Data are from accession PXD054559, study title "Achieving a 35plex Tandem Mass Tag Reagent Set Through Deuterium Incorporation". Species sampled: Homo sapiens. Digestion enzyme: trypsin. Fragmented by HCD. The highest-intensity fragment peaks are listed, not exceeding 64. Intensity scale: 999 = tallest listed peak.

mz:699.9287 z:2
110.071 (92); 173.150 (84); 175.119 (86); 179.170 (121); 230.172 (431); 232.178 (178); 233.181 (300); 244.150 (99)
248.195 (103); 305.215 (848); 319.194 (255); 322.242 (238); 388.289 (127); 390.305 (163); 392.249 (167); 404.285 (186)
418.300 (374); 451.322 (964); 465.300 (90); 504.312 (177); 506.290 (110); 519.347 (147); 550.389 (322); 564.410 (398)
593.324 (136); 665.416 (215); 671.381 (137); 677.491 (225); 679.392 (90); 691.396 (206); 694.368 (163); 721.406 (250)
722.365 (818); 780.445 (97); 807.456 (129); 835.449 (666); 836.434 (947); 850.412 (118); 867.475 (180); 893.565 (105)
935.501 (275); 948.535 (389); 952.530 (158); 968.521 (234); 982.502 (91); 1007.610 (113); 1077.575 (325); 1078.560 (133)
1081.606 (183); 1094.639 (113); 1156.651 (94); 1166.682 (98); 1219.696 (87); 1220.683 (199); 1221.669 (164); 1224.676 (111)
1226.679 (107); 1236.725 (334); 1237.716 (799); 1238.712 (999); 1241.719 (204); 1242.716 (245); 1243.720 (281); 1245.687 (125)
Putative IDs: {"[TMTpro]-SNSEILK[TMTpro]": "99%"}
Mass error: +3.8 ppm | Bonds covered: 6 of 6 | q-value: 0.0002 | Species: Homo sapiens
Peaks accounted for: 451.322 -> y_1, 305.215 -> whole tag, 722.365 -> b_4, 835.449 -> b_5, 564.410 -> y_2, 948.535 -> b_6, 677.491 -> y_3, 504.312 -> y_6^2+, 392.249 -> b_1, 694.368 -> a_4, 593.324 -> b_3, 807.456 -> a_5, 1007.610 -> y_6, 506.290 -> b_2, 893.565 -> y_5